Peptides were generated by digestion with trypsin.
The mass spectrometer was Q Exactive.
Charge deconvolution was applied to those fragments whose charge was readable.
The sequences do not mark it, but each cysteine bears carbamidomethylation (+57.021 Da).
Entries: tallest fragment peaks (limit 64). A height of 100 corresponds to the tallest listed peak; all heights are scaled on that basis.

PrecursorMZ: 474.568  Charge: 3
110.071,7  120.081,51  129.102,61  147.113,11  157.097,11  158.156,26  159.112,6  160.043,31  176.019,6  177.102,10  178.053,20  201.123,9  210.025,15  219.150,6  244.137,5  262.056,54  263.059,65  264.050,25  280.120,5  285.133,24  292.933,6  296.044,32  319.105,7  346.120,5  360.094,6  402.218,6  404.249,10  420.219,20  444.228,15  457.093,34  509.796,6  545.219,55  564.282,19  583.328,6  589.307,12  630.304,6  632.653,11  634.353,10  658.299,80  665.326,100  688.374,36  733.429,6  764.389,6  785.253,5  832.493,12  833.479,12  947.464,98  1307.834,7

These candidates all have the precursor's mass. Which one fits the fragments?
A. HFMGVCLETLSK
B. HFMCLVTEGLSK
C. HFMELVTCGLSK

The answer is C. The number of matched b and y ions is 2 for A, 4 for B and 8 for C.

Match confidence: firm
Ions assigned: immonium H at 110.071, immonium F at 120.081, y1-H2O at 129.102, y1 at 147.113, b2 at 285.133, TCG internal at 319.105, y4 at 404.249, b4 at 545.219, y5 at 564.282, a5 at 630.304, b5 at 658.299, y6 at 665.326, y7 at 764.389